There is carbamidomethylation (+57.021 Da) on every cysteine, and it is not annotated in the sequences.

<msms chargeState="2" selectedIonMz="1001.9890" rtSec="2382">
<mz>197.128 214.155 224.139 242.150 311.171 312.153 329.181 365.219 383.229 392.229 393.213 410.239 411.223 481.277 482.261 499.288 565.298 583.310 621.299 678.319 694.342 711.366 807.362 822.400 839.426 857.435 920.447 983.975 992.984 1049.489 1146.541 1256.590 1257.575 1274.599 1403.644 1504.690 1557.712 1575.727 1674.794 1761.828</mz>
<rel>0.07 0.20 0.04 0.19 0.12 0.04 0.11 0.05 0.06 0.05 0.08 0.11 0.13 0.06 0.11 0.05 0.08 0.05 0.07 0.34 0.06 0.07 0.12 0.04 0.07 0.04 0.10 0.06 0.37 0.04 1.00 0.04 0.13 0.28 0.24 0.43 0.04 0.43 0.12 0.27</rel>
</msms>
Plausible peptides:
1. QLSVATEQPELEGPREGY, confident
Mass error: -0.5 ppm
Organism: Homo sapiens
Measured neutral mass: 2001.963 Da
Residues whose order the peaks leave open: Q1-L2, P14-Y18
Identified fragments: a2 (214.155); b2-H2O (224.139); b2 (242.150); b3-H2O (311.171); b3-NH3 (312.153); b3 (329.181); b4-H2O (410.239); b4-NH3 (411.223); b5-H2O (481.277); b5-NH3 (482.261); b5 (499.288); b6-NH3 (583.310); y5 (621.299); y6 (678.319); b7-H2O (711.366); y7 (807.362); b8-H2O (839.426); b8 (857.435); y8 (920.447); precursor-H2O++ (992.984); y9 (1049.489); y10 (1146.541); y11-H2O (1256.590); y11-NH3 (1257.575); y11 (1274.599); y12 (1403.644); y13 (1504.690); y14-H2O (1557.712); y14 (1575.727); y15 (1674.794); y16 (1761.828)

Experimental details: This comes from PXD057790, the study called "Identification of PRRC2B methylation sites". The sample material stems from Homo sapiens. The sample was digested using chymotrypsin. Setup: Q Exactive, HCD.